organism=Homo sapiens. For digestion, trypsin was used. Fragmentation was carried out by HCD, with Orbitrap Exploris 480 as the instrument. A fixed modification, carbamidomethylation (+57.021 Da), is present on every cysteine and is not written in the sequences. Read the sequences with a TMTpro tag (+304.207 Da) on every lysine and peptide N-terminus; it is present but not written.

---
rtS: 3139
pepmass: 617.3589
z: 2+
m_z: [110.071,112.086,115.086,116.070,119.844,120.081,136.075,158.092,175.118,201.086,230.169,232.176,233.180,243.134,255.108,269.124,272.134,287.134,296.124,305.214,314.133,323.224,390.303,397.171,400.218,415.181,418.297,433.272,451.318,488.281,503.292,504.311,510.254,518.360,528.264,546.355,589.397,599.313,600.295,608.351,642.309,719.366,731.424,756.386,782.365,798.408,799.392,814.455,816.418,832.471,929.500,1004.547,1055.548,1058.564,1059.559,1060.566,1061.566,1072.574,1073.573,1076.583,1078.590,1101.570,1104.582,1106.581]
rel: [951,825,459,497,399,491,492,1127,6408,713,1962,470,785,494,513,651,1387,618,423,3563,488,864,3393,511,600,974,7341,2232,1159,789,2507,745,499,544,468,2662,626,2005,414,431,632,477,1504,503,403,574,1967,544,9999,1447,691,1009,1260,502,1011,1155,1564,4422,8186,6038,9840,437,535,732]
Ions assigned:
175.12	y1 +R
503.29	y4 +TLN
719.37	y6 +SE
816.42	y7 +P
418.30	b1 +I
731.42	b4 +PSE
832.47	b5 +T
158.09	y1-NH3
272.13	y2-NH3
798.41	y7-H2O
799.39	y7-NH3
814.46	b5-H2O
390.30	a1
608.35	parent-H2O++
296.12	int. PSE-H2O
314.13	int. PSE
415.18	int. PSET
528.26	int. PSETL
642.31	int. PSETLN
112.09	R-NH3 immonium
305.21	intact tag
Top hit: IPSETLNR, probability 0.99
Formula: C47[13C]7H93N13[15N]2O17
Source protein: Transforming growth factor-beta-induced protein ig-h3 (TGFBI, Q15582)
Protein positions: 288-295
Taxon: Homo sapiens
Residues whose order the peaks leave open: S3-E4, L6-N7